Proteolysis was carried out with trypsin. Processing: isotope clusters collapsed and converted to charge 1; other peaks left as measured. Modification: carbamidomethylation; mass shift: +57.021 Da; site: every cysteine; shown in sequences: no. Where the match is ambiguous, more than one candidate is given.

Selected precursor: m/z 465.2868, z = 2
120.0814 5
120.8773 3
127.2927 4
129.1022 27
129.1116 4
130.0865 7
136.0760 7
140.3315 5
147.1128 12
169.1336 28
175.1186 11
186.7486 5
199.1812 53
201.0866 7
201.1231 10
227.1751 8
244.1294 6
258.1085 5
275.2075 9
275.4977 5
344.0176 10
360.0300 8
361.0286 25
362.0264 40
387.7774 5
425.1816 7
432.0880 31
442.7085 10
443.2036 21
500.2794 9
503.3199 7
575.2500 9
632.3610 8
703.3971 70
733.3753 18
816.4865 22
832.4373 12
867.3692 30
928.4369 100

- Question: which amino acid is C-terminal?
  K, that is, lysine.

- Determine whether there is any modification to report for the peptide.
  No reportable modification.

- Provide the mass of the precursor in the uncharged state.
  The expression (m/z − 1.00728) × 2 evaluates to 928.559 Da.

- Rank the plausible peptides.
  ILAEIDKK, 99%

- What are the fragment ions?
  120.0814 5 n/a
120.8773 3 n/a
127.2927 4 n/a
129.1022 27 y1-H2O
129.1116 4 n/a
130.0865 7 y1-NH3
136.0760 7 n/a
140.3315 5 n/a
147.1128 12 y1
169.1336 28 n/a
175.1186 11 n/a
186.7486 5 n/a
199.1812 53 a2
201.0866 7 n/a
201.1231 10 n/a
227.1751 8 b2
244.1294 6 n/a
258.1085 5 n/a
275.2075 9 y2
275.4977 5 n/a
344.0176 10 n/a
360.0300 8 n/a
361.0286 25 n/a
362.0264 40 n/a
387.7774 5 n/a
425.1816 7 n/a
432.0880 31 n/a
442.7085 10 n/a
443.2036 21 n/a
500.2794 9 n/a
503.3199 7 y4
575.2500 9 n/a
632.3610 8 y5
703.3971 70 y6
733.3753 18 n/a
816.4865 22 y7
832.4373 12 n/a
867.3692 30 n/a
928.4369 100 n/a

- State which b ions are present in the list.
  b2.

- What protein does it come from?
  Exocyst complex component 2 (LOC118262775, A0A9R0DUR2, Spodoptera frugiperda), residues 319 to 326; the same sequence is also encoded elsewhere (other genes: 3).

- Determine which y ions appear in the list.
  y1, y2, y4, y5, y6 and y7.